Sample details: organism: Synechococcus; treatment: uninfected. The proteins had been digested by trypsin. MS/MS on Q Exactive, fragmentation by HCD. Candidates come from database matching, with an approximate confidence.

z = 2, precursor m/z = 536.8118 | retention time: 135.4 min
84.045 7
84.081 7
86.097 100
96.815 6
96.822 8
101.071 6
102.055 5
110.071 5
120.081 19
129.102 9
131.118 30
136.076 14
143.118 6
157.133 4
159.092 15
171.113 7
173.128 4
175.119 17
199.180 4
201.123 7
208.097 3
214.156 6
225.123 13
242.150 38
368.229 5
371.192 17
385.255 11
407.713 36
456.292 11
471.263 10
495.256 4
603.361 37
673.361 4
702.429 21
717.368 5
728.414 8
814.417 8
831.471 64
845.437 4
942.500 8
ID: LQEVFAPLR - 99%
Modifications: none
Chemical formula: C50H81N13O13
Calculated mass: 1071.6077 Da
Intensity explained: 67%
Backbone bonds with an ion: 6 of 8
Measured neutral mass: 1071.609 Da
Residues whose order the peaks leave open: L1-Q2, P7-L8
Fragment assignments: y1 +R (175.119) | y3 +PL (385.255) | y4 +A (456.292) | y5 +F (603.361) | y6 +V (702.429) | y7 +E (831.471) | b2 +LQ (242.150) | b3 +E (371.192) | y3-NH3 (368.229) | y8-NH3 (942.500) | y8-H2O++ (471.263) | b2-NH3 (225.123) | a2 (214.156) | immonium E-H2O (84.045) | immonium L/I (86.097) | immonium Q (101.071) | immonium E (102.055) | immonium F (120.081)